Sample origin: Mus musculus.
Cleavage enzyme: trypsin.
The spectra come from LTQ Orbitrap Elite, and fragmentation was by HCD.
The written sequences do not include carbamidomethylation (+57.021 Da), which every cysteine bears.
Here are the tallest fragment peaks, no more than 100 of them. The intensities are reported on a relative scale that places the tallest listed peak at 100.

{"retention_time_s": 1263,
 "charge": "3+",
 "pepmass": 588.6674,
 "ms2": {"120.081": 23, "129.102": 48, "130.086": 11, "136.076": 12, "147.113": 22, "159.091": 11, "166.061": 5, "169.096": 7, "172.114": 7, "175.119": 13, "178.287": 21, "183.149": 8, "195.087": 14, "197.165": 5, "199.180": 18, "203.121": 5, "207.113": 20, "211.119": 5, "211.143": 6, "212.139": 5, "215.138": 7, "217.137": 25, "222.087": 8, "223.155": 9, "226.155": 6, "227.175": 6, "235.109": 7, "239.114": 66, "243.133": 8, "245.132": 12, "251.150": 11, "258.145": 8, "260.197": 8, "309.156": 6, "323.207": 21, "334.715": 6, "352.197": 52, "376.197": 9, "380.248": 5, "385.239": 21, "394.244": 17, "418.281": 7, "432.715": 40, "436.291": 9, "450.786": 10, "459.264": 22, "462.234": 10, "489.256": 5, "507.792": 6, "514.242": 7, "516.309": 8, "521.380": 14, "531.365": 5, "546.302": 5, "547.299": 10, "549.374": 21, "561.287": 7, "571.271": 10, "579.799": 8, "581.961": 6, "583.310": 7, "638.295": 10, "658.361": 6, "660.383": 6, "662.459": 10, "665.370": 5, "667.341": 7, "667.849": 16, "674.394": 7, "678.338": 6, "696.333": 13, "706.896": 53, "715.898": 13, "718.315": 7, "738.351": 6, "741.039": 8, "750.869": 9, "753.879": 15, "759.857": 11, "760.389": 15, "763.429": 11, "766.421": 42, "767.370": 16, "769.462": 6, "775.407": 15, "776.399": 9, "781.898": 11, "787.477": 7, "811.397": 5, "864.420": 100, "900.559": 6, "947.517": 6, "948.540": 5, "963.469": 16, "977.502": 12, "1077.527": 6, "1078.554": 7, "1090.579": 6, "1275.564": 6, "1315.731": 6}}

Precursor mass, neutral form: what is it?
1762.980 Da, found by subtracting 1.00728 from the m/z and multiplying the difference by 3.

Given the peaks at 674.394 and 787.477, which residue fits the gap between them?
The two peaks differ by 113.083; this matches leucine or isoleucine (L/I), residue mass 113.084.

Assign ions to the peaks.
* 120.08 = imm F
* 129.10 = y_1-H2O
* 130.09 = y_1-NH3
* 147.11 = y_1
* 159.09 = imm W
* 169.10 = int. PA
* 183.15 = int. LP-CO
* 199.18 = int. LL-CO
* 207.11 = int. SF-CO
* 211.12 = a_2
* 211.14 = int. LP
* 223.16 = int. HL-CO
* 226.16 = int. PK
* 227.18 = int. LL
* 235.11 = int. SF
* 239.11 = b_2
* 251.15 = int. HL
* 258.15 = y_2-H2O
* 323.21 = int. PPK
* 352.20 = b_3
* 385.24 = b_7-H2O 2+
* 394.24 = b_7 2+
* 432.72 = y_7 2+
* 436.29 = int. LPPK
* 450.79 = b_8 2+
* 462.23 = y_3
* 489.26 = y_8 2+
* 546.30 = b_5
* 549.37 = int. PPKLL
* 674.39 = b_6
* 696.33 = y_5
* 706.90 = y_12 2+
* 718.32 = int. PASFWE
* 763.43 = y_13 2+
* 767.37 = y_6
* 769.46 = b_7-H2O
* 787.48 = b_7
* 864.42 = y_7
* 900.56 = b_8
* 977.50 = y_8
* 1090.58 = y_9
* 1315.73 = y_11

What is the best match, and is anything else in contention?
  THLPPKLLPASFWEK (99%)
Probable second peptide in the scan: VNGMDILCVR [z=2] - y_1 175.12, y_4 547.30, y_5 660.38, y_6 775.41, y_8 963.47